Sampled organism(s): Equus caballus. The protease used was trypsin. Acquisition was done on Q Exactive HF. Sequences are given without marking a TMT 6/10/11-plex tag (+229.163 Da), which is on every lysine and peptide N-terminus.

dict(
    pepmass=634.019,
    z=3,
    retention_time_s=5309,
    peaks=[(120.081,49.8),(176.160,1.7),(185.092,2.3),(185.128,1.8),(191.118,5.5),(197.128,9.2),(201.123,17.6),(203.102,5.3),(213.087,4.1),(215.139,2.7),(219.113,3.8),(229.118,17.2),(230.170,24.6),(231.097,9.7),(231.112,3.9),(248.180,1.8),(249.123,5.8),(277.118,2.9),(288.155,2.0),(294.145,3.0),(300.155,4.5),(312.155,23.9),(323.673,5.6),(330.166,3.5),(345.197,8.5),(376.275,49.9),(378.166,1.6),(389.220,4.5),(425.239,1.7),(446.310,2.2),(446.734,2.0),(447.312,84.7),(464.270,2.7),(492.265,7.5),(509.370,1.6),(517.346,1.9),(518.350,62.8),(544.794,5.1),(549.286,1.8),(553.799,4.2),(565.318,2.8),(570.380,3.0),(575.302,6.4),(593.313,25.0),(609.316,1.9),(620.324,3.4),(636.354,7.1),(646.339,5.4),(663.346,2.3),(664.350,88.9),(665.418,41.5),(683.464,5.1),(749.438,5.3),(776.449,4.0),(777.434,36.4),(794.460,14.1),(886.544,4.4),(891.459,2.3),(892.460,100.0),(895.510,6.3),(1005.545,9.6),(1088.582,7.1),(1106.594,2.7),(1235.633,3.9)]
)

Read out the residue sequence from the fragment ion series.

For precursor m/z 634.019 and charge 3+: neutral mass 1899.035 Da.

Series: y; read from: C-terminus; start: water plus a proton (19.018):
y1 376.275: +357.257 = K(+229.16)
y2 447.312: +71.037 = A
y3 518.350: +71.038 = A
y4 665.418: +147.068 = F
y5 794.460: +129.042 = E
y6 895.510: +101.050 = T
Intact peptide (MH+) less the final y ion: 1004.53 = an unread stretch

Start at 1.007 (a proton) and follow the b series from the N-terminus:
b1 345.197: +344.190 = D with the terminal +229.16
b2 492.265: +147.068 = F
b3 593.313: +101.048 = T
b4 664.350: +71.037 = A
b5 777.434: +113.084 = L/I
b6 892.460: +115.026 = D
b7 1005.545: +113.085 = L/I
b8 1106.594: +101.049 = T
b9 1235.633: +129.039 = E

The spectrum is assigned to DFTAIDLTEFAAK, calculated mass 1899.040 Da. The mass differences alone cannot distinguish L from I.

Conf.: near certain
Peaks accounted for:
376.28 y1
447.31 y2
518.35 y3
665.42 y4
794.46 y5
895.51 y6
345.20 b1
492.27 b2
593.31 b3
664.35 b4
777.43 b5
892.46 b6
1005.55 b7
1106.59 b8
1235.63 b9
776.45 y5-H2O
389.22 y5-NH3²⁺
553.80 y8-NH3²⁺
575.30 b3-H2O
646.34 b4-H2O
1088.58 b8-H2O
464.27 a2
565.32 a3
636.35 a4
749.44 a5
185.13 internal AI
191.12 internal FA-CO
197.13 internal LT-H2O
201.12 internal ID-CO
203.10 internal TE-CO
213.09 internal TE-H2O
215.14 internal LT
219.11 internal FA
229.12 internal ID
231.10 internal TE
231.11 internal FT-H2O
249.12 internal FT
277.12 internal EF
300.16 internal AID
312.16 internal DLT-H2O
330.17 internal DLT
378.17 internal TEF
120.08 imm(F)
230.17 intact tag